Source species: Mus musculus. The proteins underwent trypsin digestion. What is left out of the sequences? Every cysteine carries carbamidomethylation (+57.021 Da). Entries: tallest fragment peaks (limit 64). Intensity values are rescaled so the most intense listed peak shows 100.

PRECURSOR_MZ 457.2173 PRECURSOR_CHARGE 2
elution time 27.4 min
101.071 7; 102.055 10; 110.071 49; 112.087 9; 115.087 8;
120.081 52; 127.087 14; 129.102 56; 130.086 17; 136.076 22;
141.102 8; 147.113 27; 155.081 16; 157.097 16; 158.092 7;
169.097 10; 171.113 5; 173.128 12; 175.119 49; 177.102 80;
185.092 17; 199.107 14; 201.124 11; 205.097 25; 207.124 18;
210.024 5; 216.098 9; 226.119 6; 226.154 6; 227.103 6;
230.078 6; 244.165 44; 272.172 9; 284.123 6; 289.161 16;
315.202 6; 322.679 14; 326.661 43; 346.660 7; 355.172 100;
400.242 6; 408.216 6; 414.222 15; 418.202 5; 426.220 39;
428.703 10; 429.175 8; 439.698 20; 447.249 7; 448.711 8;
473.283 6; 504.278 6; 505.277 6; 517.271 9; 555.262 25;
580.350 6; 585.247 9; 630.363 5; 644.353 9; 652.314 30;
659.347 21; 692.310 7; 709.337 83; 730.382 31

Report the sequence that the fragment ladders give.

The precursor ion at m/z 457.2173 carries charge 2+, so its neutral mass is 912.420 Da.

The y series is read from the C-terminus and starts from water plus a proton (19.018):
y1 175.119: +156.101 = R
y2 289.161: +114.042 = N
y3 426.220: +137.059 = H
y4 555.262: +129.042 = E
y5 652.314: +97.052 = P
y6 709.337: +57.023 = G
The whole peptide (MH+) lies 204.09 above the last y ion, matching a gap, perhaps F + G

Partial sequence: {204.09}GPEHNR.

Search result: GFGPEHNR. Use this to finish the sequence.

204.09 = GF (calculated 204.090)
Its calculated mass is 912.420 Da, and the precursor gives 912.420.

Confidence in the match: 99%
Assigned peaks: 175.119 (y1), 289.161 (y2), 426.220 (y3), 555.262 (y4), 652.314 (y5), 326.661 (y5^2+), 709.337 (y6), 355.172 (y6^2+), 428.703 (y7^2+), 205.097 (b2), 158.092 (y1-17), 692.310 (y6-17), 346.660 (y6-17^2+), 177.102 (a2), 127.087 (internal GP-28), 155.081 (internal GP), 199.107 (internal PE-28), 227.103 (internal PE), 284.123 (internal GPE), 102.055 (imm(E)), 110.071 (imm(H)), 112.087 (imm(R-17)), 120.081 (imm(F))